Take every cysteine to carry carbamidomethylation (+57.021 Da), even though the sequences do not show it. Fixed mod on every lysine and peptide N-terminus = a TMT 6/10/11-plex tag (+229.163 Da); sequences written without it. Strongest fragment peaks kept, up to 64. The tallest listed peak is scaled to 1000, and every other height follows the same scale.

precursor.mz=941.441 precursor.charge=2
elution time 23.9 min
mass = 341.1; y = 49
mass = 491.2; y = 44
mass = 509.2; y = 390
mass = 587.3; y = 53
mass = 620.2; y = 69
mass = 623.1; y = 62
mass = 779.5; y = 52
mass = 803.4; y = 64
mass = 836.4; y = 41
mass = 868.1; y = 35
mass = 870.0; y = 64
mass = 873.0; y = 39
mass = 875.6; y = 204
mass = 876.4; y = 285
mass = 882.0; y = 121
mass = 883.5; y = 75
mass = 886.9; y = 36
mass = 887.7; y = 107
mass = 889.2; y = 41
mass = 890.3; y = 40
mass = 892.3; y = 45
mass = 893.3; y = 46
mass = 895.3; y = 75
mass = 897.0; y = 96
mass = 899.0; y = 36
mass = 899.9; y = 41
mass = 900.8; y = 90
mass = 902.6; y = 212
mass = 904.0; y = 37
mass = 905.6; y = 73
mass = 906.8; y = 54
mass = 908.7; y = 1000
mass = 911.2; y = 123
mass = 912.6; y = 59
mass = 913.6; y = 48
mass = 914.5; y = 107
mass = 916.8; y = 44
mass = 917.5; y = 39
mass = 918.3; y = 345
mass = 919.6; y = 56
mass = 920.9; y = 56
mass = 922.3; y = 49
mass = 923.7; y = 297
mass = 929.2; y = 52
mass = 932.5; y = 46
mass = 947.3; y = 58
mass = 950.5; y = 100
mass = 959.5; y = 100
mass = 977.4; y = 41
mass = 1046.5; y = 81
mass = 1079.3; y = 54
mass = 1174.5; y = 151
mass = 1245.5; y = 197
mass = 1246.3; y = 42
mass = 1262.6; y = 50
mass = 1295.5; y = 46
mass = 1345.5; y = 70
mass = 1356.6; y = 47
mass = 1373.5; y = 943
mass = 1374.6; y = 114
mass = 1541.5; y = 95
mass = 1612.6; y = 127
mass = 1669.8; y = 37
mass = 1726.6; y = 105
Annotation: 341.1 is y4, 509.2 is y6, 836.4 is y9, 1079.3 is y11, 1295.5 is y13, 587.3 is b3, 803.4 is b5, 918.3 is b6, 1046.5 is b7, 1174.5 is b8, 1245.5 is b9, 1373.5 is b10, 1541.5 is b12, 1612.6 is b13, 1669.8 is b14, 1726.6 is b15, 491.2 is y6-H2O, 620.2 is y7-NH3, 947.3 is y10-NH3, 1356.6 is b10-NH3, 1345.5 is a10, 932.5 is precursor-H2O++, 1374.6 is b10 isotope
Leading candidate: VEESEDQQAQPAAGGH 0.99
Mods: only the fixed ones
Formula: C74[13C]4H121N22[15N]O31
Calculated monoisotopic mass: 1880.8703 Da
Share of listed intensity explained: 43%
Backbone bonds with an ion: 11 of 15
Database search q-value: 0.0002
Neutral mass: 1880.867 Da
Stretches of unproven order: V1-E3, S4-E5, P11-A12

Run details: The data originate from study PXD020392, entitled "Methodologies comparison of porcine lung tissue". The sample originates from Sus scrofa domesticus. Experimental condition: material: lung tissue; tmt mix: control and hydrogen sulfide inhalation lung samples; fraction: fraction 4. Protease for the digest: trypsin. The peptide ions were fragmented by CID; the mass spectrometer was Orbitrap Fusion Lumos. Fragments were measured at unit resolution, so match them within 0.5 m/z.